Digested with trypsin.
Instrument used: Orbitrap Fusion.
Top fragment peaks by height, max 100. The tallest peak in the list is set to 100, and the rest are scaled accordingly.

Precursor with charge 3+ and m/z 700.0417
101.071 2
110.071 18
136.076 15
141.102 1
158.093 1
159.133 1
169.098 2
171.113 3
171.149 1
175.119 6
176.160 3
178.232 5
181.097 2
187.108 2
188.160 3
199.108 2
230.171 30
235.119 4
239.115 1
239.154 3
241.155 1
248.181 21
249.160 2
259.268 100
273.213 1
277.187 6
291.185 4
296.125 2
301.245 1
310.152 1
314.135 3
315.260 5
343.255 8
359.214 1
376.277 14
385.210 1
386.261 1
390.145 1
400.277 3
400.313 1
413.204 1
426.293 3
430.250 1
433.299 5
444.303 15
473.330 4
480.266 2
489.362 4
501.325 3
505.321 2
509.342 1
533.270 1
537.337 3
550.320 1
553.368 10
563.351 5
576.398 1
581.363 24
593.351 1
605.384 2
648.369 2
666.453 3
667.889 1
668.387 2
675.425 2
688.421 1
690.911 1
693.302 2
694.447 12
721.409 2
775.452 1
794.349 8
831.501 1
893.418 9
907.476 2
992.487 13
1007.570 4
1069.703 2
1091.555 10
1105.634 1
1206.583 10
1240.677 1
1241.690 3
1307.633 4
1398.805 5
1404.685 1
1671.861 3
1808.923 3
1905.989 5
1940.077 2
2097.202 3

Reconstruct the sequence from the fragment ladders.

For precursor m/z 700.0417 and charge 3+: neutral mass 2097.103 Da.

Starting from water plus a proton (19.018), the y series reads from the C-terminus:
y1 175.119: +156.101 = R
y? 533.270: +358.151 = a gap (residues unknown)
y? 693.302: +160.032 = C(+57.02)
y? 794.349: +101.047 = T
y? 893.418: +99.069 = V
y? 992.487: +99.069 = V
y? 1091.555: +99.068 = V
y? 1206.583: +115.028 = a gap consistent with D
y? 1307.633: +101.050 = T
y? 1404.685: +97.052 = P
Delta mass, final y ion to intact peptide (MH+): 693.43 = a gap (residues unknown)

b series | from N-terminus | start H+ (1.007):
b1 343.255: +342.248 = L/I with the terminal +229.16
b2 444.303: +101.048 = T
b3 581.363: +137.060 = H
b4 694.447: +113.084 = L/I
b? 1007.570: +313.123 = a gap (residues unknown)

Partial sequence: [+229.1629]-LTHLPT<gap 115.028>VVVTC[+57.0215]<gap 358.151>R. Any L could be I.

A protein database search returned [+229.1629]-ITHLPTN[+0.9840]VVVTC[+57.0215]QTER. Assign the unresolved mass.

115.028 Da is N[+0.9840], whose residues add up to 115.027.
358.151 Da is QTE, whose residues add up to 358.149.
Whole peptide: calculated 2097.109 Da, measured 2097.103.

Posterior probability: 99%
Peaks accounted for: 175.119 = y1, 533.270 = y4, 693.302 = y5, 794.349 = y6, 893.418 = y7, 992.487 = y8, 1091.555 = y9, 1206.583 = y10, 1307.633 = y11, 1404.685 = y12, 343.255 = b1, 444.303 = b2, 581.363 = b3, 291.185 = b3(2+), 694.447 = b4, 1007.570 = b7, 158.093 = y1-NH3, 426.293 = b2-H2O, 563.351 = b3-H2O, 1905.989 = b15-H2O, 315.260 = a1, 553.368 = a3, 666.453 = a4, 296.125 = int. PTN[+0.9840]-H2O, 314.135 = int. PTN[+0.9840], 390.145 = int. TC[+57.0215]Q, 413.204 = int. PTN[+0.9840]V, 101.071 = immonium Q, 110.071 = immonium H, 230.171 = cleaved tag